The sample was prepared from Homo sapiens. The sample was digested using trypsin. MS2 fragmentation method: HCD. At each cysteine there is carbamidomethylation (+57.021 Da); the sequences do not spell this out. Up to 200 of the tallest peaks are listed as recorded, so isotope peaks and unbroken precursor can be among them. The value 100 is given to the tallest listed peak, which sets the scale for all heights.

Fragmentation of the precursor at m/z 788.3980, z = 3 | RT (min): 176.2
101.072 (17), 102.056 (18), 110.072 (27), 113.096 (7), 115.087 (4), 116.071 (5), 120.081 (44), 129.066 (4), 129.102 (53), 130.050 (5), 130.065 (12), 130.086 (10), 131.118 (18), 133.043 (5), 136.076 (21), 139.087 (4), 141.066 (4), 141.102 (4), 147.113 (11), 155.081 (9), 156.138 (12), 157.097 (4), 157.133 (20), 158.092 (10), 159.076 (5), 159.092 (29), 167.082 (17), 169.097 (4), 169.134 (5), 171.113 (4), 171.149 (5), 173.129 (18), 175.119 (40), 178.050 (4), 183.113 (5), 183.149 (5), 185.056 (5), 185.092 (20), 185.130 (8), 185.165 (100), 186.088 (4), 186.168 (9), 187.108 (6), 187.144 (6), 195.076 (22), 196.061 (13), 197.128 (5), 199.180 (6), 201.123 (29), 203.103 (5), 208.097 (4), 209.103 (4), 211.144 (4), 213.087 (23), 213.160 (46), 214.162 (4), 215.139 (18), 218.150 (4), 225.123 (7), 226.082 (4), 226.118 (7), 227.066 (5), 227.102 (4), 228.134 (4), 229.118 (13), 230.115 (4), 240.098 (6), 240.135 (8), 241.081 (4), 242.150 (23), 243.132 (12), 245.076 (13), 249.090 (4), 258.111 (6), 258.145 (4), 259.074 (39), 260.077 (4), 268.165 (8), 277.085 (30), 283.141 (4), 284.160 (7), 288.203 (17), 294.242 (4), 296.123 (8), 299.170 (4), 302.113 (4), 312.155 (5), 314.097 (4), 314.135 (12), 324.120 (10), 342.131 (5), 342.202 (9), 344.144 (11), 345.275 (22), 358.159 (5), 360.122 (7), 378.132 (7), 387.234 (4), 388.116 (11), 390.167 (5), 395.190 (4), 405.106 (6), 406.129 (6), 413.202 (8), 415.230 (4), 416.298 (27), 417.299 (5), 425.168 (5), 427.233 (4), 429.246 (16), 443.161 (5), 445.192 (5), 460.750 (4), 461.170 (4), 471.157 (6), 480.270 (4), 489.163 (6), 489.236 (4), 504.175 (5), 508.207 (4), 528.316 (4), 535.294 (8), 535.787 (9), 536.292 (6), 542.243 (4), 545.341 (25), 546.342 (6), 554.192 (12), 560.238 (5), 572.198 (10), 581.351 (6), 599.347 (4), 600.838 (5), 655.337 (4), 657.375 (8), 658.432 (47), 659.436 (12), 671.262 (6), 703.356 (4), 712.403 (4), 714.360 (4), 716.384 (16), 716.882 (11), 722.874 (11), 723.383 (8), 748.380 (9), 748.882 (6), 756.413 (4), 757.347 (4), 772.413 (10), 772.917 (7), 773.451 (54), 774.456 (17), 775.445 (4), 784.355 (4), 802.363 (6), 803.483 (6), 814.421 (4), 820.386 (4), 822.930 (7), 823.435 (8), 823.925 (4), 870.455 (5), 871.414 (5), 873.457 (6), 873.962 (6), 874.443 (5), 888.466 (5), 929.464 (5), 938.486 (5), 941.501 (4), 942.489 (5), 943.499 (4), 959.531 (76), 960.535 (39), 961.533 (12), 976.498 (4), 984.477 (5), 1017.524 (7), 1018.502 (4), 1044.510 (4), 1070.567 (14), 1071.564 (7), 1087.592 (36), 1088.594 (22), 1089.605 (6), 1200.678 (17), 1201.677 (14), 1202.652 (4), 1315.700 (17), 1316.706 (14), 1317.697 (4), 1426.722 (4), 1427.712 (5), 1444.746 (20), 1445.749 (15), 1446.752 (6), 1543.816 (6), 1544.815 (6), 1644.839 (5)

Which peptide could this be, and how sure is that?
VLEM(+15.99)ETTVEDLQWDIEKLR [near certain]

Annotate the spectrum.
y1 = 175.119, y2 = 288.203, y3 = 416.298, y4 = 545.341, y6 = 773.451, y7 = 959.531, y7++ = 480.270, y8 = 1087.592, y9 = 1200.678, y9++ = 600.838, y10 = 1315.700, y11 = 1444.746, y11++ = 722.874, y12 = 1543.816, y12++ = 772.413, y13++ = 822.930, y14++ = 873.457, b2 = 213.160, b3 = 342.202, b4 = 489.236, y1-NH3 = 158.092, y4-NH3 = 528.316, y8-NH3 = 1070.567, y8-H2O++ = 535.294, y8-NH3++ = 535.787, y11-H2O = 1426.722, y11-NH3 = 1427.712, y11-NH3++ = 714.360, y13-NH3++ = 814.421, y15-NH3++ = 929.464, b7-H2O = 802.363, a2 = 185.165, internal-TV-CO = 173.129, internal-TV-H2O = 183.113, internal-TT-H2O = 185.092, internal-TV = 201.123, internal-TT = 203.103, internal-LE-CO = 215.139, internal-LE-H2O = 225.123, internal-ED-H2O = 227.066, internal-VE = 229.118, internal-EK-H2O = 240.135, internal-LQ = 242.150, internal-LE = 243.132, internal-ED = 245.076, internal-EM(+15.99)-CO = 249.090, internal-EK = 258.145, internal-EM(+15.99)-H2O = 259.074, internal-EM(+15.99) = 277.085, internal-WD = 302.113, internal-VED = 344.144, internal-EDL = 358.159, internal-M(+15.99)ET-H2O = 360.122, internal-M(+15.99)ET = 378.132, internal-EM(+15.99)E-H2O = 388.116, internal-LEM(+15.99) = 390.167, internal-EM(+15.99)E = 406.129, internal-TVED = 445.192, imm(Q) = 101.072, imm(E) = 102.056, imm(W) = 159.092, a2 isotope = 186.168, b2 isotope = 214.162, internal-EM(+15.99)-H2O isotope = 260.077, y3 isotope = 417.299, y8-NH3++ isotope = 536.292, y4 isotope = 546.342, y12++ isotope = 772.917, y6 isotope = 774.456, y13++ isotope = 823.435, y14++ isotope = 873.962, y7 isotope = 960.535, y7 2nd isotope = 961.533, y8-NH3 isotope = 1071.564, y8 isotope = 1088.594, y8 2nd isotope = 1089.605, y9 isotope = 1201.677, y10 isotope = 1316.706, y11 isotope = 1445.749, y11 2nd isotope = 1446.752, y12 isotope = 1544.815

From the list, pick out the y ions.
y1, y2, y3, y4, y6, y7, y8, y9, y10, y11, y12, y13 and y14.